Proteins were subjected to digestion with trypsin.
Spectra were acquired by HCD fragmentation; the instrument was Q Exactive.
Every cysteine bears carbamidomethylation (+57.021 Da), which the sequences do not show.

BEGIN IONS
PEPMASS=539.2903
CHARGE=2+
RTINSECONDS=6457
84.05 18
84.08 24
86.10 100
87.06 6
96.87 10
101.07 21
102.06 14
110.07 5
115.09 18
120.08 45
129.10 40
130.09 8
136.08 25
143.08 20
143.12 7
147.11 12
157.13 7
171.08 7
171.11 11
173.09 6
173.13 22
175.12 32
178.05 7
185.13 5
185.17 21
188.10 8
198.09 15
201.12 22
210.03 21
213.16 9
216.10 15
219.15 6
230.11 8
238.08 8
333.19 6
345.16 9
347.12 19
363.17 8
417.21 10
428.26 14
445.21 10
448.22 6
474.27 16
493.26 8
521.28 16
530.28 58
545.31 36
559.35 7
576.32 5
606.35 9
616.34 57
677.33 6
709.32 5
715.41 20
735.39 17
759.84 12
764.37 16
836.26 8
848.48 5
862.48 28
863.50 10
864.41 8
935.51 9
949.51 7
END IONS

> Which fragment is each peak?
175.12  y1
474.27  y4
545.31  y5
616.34  y6
715.41  y7
862.48  y8
949.51  y9
216.10  b2
363.17  b3
198.09  b2-H2O
345.16  b3-H2O
445.21  b4-NH3
101.07  a1
188.10  a2
530.28  precursor-H2O 2+
84.05  immonium E-H2O
102.06  immonium E
120.08  immonium F

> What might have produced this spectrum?
QSFVAAAVER (firm, 99%)

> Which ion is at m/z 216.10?
The peak at m/z 216.10 belongs to b2, i.e. the first 2 residues (QS), charge 1+.